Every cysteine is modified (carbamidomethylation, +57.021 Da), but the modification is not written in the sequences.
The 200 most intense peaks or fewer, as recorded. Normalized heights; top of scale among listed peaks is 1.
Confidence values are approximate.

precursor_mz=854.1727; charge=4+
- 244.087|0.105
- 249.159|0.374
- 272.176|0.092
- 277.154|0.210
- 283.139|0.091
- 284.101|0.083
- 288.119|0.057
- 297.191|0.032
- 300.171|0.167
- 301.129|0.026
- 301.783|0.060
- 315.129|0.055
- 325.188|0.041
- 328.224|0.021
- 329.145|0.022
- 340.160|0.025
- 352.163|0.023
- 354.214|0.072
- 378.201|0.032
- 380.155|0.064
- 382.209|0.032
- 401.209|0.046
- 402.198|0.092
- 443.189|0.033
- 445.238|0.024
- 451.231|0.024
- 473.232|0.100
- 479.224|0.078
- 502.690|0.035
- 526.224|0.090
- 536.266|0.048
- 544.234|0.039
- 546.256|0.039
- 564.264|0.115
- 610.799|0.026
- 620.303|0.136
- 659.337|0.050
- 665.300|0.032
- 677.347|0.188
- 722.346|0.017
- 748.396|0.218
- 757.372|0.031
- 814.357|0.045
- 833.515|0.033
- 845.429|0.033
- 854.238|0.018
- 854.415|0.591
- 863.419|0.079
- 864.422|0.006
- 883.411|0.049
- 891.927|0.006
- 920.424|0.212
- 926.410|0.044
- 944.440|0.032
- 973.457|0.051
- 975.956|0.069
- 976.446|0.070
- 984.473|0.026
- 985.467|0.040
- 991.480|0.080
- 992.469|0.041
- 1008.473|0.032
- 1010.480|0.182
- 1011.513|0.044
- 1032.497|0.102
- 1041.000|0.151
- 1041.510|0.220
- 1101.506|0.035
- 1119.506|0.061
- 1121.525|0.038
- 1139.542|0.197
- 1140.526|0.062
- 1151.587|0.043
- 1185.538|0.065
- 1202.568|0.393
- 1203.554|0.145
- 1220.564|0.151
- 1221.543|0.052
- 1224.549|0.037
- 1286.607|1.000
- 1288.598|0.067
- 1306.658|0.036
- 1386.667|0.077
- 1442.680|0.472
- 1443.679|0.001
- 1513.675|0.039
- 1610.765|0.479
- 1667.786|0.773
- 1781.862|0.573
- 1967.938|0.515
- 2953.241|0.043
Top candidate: LYTDAINEAQTILWNGPAGVFEFDKFAN(-nh3)GTK - more likely than not
Assignments:
249.159: a2
272.176: internal LW-CO
277.154: b2
283.139: internal GPAG
288.119: internal TDA
300.171: internal LW
301.129: internal WN
315.129: internal NEA
325.188: internal PAGV
328.224: internal TIL
329.145: internal EAQ
340.160: internal NGPA
378.201: b3
402.198: y4
443.189: internal NEAQ
473.232: y5
536.266: a5
546.256: b5-H2O
564.264: b5
620.303: y6
659.337: b6-H2O
677.347: b6
748.396: y7
757.372: y14^2
845.429: y8-H2O
863.419: y8
864.422: y8 isotope
920.424: b8
973.457: b9-H2O
975.956: y18-NH3^2
984.473: y18^2
991.480: b9
992.469: y9-H2O
1010.480: y9
1032.497: y19-NH3^2
1041.000: y19^2
1041.510: y19^2 isotope
1101.506: b10-H2O
1119.506: b10
1121.525: y10-H2O
1139.542: y10
1202.568: b11-H2O
1203.554: b11-NH3
1220.564: b11
1286.607: y11
1442.680: y13
1443.679: y13 isotope
1610.765: y15
1667.786: y16
1781.862: y17
1967.938: y18

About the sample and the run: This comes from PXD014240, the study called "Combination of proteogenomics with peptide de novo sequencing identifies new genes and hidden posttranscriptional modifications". The sample originates from Sordaria macrospora. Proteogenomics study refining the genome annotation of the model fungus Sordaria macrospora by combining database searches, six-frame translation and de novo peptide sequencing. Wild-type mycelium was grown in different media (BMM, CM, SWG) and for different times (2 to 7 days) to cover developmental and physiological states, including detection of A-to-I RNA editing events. Recorded for this sample: strain: R19027 (wild type); genotype: wild type; genome: PRJNA391581; material: mycelium; time: 7 days; medium: BMM liquid medium; method: trypsin digestion, pH 8. Proteins were cut into peptides with trypsin.